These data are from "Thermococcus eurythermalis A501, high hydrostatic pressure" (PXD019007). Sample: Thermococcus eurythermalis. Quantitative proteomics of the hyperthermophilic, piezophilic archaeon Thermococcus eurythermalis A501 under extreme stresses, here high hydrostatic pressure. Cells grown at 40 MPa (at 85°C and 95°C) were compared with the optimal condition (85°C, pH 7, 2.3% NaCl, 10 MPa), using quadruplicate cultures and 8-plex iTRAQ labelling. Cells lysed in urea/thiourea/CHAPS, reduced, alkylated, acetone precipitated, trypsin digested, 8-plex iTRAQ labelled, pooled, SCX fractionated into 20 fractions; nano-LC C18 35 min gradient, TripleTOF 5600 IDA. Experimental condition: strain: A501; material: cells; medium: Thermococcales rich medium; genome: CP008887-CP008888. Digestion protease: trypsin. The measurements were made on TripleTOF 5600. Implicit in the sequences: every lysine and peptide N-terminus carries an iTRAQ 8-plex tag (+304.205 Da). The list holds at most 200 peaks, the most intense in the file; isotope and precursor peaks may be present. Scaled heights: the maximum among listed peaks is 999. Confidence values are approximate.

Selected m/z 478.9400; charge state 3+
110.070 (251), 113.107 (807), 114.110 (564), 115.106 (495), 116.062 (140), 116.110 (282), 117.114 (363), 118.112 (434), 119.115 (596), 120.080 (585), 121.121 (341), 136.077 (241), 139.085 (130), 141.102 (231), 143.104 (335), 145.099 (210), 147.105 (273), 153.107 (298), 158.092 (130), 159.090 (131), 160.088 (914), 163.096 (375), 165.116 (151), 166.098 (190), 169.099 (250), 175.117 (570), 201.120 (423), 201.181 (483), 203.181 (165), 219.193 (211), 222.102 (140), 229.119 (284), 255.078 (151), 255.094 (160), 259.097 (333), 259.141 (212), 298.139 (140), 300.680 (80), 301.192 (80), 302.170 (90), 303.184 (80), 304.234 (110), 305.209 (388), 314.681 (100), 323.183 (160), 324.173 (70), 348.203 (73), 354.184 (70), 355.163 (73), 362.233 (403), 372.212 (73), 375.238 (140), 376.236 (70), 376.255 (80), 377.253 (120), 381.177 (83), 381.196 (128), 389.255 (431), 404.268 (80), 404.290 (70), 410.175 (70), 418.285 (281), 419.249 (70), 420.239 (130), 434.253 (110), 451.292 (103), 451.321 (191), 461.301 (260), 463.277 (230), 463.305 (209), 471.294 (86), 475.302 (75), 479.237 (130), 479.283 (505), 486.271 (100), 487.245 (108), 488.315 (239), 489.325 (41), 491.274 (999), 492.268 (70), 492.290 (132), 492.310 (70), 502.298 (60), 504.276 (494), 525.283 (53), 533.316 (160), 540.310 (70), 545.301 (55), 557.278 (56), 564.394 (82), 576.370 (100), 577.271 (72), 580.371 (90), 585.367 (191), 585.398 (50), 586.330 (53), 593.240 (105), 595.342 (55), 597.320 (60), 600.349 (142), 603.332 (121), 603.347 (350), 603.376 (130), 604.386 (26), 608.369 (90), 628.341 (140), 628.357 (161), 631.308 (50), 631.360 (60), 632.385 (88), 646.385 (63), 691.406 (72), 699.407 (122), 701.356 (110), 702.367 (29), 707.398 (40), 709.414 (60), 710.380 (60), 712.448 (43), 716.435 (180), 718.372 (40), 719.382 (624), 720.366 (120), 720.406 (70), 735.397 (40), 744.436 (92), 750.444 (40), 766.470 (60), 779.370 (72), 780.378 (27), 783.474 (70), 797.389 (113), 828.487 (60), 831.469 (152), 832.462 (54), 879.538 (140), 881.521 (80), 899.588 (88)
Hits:
1. GEIDLVDITR | 99%
Precursor error: -3.5 ppm; Intensity explained: 36%; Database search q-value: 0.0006; From protein: Secondary thiamine-phosphate synthase enzyme (TEU_01185, A0A097QRF4); Protein's organism: Thermococcus eurythermalis; Observed mass: 1433.798 Da
Labelled peaks: 491.274 b2, 113.107 tag reporter, 719.382 b4, 119.115 tag reporter, 175.117 y1, 114.110 tag reporter, 115.106 tag reporter, 504.276 y4, 118.112 tag reporter, 389.255 y3, 362.233 b1, 117.114 tag reporter, 603.347 y5, 121.121 tag reporter, 116.110 tag reporter, 463.277 a2, 259.141 y2-NH3, 716.435 y6, 831.469 y7, 158.092 y1-NH3, 699.407 y6-NH3, 487.245 y4-NH3, 576.370 a3, 486.271 y4-H2O